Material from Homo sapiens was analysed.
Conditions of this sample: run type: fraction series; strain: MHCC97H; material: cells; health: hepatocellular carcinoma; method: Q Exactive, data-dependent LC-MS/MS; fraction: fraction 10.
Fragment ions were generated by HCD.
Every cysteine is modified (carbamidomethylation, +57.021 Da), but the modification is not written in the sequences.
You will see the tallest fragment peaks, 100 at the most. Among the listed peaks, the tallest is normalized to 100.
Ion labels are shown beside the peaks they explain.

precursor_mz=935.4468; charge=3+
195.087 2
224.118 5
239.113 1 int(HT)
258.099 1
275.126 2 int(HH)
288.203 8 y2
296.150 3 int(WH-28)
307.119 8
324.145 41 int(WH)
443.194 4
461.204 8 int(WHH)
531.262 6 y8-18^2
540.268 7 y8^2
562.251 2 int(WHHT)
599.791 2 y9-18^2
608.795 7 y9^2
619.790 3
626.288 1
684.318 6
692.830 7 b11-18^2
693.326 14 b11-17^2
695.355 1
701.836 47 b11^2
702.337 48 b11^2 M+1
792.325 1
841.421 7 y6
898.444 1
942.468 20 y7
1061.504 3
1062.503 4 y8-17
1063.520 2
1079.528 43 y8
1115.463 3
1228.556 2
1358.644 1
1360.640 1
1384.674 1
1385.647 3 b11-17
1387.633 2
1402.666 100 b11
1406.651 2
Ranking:
#1 [+43.0058]-IITNWDDMEKIWHHTFYNELR (good)
PTMs: carbamylation on the N-terminus
Measured neutral mass: 2803.319 Da